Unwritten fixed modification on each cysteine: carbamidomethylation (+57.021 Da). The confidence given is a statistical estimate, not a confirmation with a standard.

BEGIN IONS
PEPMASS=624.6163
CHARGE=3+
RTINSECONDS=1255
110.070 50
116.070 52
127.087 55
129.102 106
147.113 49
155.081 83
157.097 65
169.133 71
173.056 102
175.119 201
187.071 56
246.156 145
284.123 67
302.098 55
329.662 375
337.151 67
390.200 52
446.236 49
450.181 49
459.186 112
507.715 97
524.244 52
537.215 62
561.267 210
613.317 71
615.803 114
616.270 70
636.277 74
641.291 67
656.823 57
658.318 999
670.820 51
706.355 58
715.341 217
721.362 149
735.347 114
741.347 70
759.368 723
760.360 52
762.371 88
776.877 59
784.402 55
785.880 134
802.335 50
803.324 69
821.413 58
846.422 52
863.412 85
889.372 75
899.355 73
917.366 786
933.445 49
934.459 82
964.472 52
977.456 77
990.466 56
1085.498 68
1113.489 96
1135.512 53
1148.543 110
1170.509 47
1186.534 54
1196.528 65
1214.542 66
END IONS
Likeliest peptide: DGEETDRNPVTPGEEAR, 99%
Modifications: none
Elemental formula: C74H118N24O33
Precursor error: -1.2 ppm
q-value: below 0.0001
Protein match: Uncharacterized protein (TGME49_226660, S8F0Z2)
Organism: Toxoplasma gondii
Fragment ions:
* 127.087 = PG-28 internal
* 155.081 = PG internal
* 173.056 = b2
* 175.119 = y1
* 187.071 = GE internal
* 246.156 = y2
* 284.123 = PGE internal
* 302.098 = b3
* 329.662 = y6^2+
* 450.181 = b8-18^2+
* 459.186 = b8^2+
* 507.715 = b9^2+
* 561.267 = y5
* 613.317 = y11^2+
* 641.291 = y6-17
* 658.318 = y6
* 670.820 = y12^2+
* 721.362 = y13^2+
* 741.347 = y7-18
* 759.368 = y7
* 776.877 = y14-18^2+
* 785.880 = y14^2+
* 803.324 = b7
* 889.372 = a8
* 899.355 = b8-18
* 917.366 = b8
* 1085.498 = a10
* 1113.489 = b10
* 1186.534 = a11
* 1196.528 = b11-18
* 1214.542 = b11

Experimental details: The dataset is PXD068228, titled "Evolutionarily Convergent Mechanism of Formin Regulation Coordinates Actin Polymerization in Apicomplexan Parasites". Organism: Toxoplasma gondii ME49. Sample details: strain: ME49; extract: in-gel tryptic digest. The proteins were cleaved with trypsin. Instrument = Orbitrap Eclipse.